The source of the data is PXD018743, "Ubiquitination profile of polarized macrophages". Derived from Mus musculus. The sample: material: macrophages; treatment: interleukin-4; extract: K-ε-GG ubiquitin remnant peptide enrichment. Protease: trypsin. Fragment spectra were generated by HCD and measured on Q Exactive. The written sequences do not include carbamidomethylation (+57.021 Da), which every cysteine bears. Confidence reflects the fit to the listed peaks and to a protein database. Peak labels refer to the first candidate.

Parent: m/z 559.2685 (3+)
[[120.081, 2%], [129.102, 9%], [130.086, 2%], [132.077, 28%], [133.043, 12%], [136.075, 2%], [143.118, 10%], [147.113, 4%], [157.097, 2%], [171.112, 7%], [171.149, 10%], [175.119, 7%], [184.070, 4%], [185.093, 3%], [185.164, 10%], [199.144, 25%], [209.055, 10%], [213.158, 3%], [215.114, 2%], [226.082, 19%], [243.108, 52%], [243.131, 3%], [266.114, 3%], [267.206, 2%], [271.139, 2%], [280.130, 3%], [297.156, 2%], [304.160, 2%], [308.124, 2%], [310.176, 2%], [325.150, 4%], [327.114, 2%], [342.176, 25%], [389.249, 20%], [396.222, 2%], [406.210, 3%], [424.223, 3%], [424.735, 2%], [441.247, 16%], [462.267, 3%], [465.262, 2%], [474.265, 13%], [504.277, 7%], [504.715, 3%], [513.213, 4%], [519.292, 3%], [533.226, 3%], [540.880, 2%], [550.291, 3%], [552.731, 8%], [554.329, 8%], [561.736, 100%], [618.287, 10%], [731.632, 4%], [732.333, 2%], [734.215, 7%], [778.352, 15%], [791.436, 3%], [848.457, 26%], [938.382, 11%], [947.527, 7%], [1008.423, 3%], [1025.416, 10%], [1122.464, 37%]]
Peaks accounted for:
147.113	y1 +K
389.249	y2 +K(gg)
504.277	y3 +D
778.352	y5 +CN
938.382	y6 +C
1025.416	y7 +S
513.213	y7 2+
1122.464	y8 +P
561.736	y8 2+
618.287	y9 2+ +I
243.108	b2 +NQ
342.176	b3 +V
441.247	b4 +V
554.329	b5 +I
129.102	y1-H2O
130.086	y1-NH3
552.731	y8-H2O 2+
226.082	b2-NH3
325.150	b3-NH3
424.223	b4-NH3
215.114	a2
157.097	internal PS-CO
171.149	internal VV-CO
185.093	internal PS
185.164	internal VI-CO
199.144	internal VV
213.158	internal VI
133.043	immonium C(cam)
Assignment: NQVVIPSCCNDK(gg)K (near certain, 99%)
Modified residues: a diglycine remnant of ubiquitin on K12
Monoisotopic mass: 1674.7818 Da
Precursor error: +1.1 ppm
Bond coverage: 10 of 12
Taxon: Mus musculus
Precursor neutral mass: 1674.784 Da
Order not shown by the fragments: N1-Q2, C9-N10